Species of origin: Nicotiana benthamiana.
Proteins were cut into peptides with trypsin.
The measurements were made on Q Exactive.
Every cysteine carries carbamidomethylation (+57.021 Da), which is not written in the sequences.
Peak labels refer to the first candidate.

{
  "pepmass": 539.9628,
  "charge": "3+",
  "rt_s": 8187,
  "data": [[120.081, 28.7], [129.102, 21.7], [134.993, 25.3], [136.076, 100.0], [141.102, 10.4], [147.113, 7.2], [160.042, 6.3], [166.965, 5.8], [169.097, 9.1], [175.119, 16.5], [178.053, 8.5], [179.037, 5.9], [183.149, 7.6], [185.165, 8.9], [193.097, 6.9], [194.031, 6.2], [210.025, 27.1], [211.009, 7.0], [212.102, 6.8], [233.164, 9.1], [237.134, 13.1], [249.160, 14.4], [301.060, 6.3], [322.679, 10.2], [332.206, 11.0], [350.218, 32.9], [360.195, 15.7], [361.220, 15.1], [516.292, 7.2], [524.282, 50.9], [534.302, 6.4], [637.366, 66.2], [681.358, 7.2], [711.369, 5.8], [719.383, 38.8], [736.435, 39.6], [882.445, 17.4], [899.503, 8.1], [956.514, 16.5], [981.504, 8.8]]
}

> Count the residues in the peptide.
Its length is 14 residues.

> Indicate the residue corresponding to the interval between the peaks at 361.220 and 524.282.
A residue mass of 163.063, that of tyrosine (Y), matches the observed gap of 163.062.

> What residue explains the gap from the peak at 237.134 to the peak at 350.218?
The two peaks differ by 113.084; this matches leucine or isoleucine (L/I), residue mass 113.084.

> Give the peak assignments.
- 136.08: imm. Y
- 175.12: y1
- 237.13: b2
- 322.68: b6-H2O²⁺
- 332.21: b3-H2O
- 350.22: b3
- 360.20: b7²⁺
- 361.22: y3
- 516.29: b5-H2O
- 524.28: y4
- 534.30: b5
- 637.37: y5
- 719.38: b7
- 736.44: y6
- 882.45: b8
- 899.50: y7
- 956.51: y8

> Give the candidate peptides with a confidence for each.
HVIPSQGYVIYSVR
ID confidence: 99%
Lower-ranked matches: none found

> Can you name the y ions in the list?
y1, y3, y4, y5, y6, y7 and y8.